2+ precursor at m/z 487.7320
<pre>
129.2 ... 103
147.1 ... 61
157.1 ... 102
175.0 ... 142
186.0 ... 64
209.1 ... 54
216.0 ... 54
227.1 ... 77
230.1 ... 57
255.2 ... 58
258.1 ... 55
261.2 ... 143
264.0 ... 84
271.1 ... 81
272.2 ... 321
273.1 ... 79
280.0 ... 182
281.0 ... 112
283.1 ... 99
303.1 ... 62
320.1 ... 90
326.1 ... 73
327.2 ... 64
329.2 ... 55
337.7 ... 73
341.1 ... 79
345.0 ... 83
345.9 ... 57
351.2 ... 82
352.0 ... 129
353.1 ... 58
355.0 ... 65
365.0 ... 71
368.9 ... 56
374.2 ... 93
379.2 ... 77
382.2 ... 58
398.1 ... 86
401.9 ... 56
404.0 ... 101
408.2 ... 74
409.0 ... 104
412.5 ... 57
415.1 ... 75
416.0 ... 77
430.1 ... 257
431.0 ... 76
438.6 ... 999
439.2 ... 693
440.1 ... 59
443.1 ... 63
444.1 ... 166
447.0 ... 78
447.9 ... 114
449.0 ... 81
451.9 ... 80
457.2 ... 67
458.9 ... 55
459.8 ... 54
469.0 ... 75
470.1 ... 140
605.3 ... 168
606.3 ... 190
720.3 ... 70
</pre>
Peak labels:
ion	m/z
y1	175.0
y2	272.2
b2	271.1
y1-H2O	157.1
y3-H3PO4	341.1
y6-H3PO4	606.3
y7-H3PO4	720.3
b3-NH3	351.2
b6-H3PO4	605.3
a1	129.2
parent-H3PO4²⁺	438.6
Assignment: RNPAPS[Phospho]PR
Assignment confidence: high
Alternatives: n/a
Modified residues: phosphorylation on S6
Elemental formula: C37H64N15O14P
Theoretical neutral mass: 973.4495 Da
Precursor mass error: -0.0 ppm
Matched intensity: 32%
Cleavages seen: 3 of 7
From protein: Pleckstrin homology domain-containing family G member 2 (Plekhg2, Q6KAU7)
Position in protein: 460-467
Taxon: Mus musculus

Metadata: Source species: Mus musculus. Sample conditions: material: endothelial cells; extract: phosphopeptide enrichment, Fe-NTA. Mass spectrometer used: Orbitrap Fusion Lumos. Low-resolution MS/MS; allow 0.5 m/z on fragment masses.